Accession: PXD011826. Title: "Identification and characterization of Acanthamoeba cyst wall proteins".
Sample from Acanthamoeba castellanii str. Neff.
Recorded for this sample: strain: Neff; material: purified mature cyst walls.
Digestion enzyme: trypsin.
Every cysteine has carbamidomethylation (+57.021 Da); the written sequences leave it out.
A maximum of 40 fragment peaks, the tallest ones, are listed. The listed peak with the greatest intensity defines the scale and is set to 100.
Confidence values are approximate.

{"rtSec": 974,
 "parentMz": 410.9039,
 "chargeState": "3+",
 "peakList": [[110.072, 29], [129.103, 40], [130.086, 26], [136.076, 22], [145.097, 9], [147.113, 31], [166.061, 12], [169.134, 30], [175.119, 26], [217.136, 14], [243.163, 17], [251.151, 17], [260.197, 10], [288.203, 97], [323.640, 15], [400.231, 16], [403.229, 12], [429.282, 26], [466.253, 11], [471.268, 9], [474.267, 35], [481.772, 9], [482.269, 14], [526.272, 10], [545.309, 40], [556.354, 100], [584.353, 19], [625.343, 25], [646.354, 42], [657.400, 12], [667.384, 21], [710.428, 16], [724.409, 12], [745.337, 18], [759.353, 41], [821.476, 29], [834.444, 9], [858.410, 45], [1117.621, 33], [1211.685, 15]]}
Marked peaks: {"y1": 147.113, "y2": 260.197, "y9": 1117.621, "b2": 251.151, "b6": 759.353, "y1-H2O": 129.103, "y1-NH3": 130.086, "y8-H2O^2": 481.772, "y8-NH3^2": 482.269, "imm H": 110.072}
Sequence: LHQQHDVLLK
ID confidence: 0.99
Modifications: none; Precursor mass error: +1.5 ppm; Share of listed intensity explained: 25%; Cleavages seen: 5 of 9; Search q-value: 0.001; Species: Acanthamoeba castellanii; Termini: one end was not made by the enzyme; Order not shown by the fragments: Q3-D6, V7-L8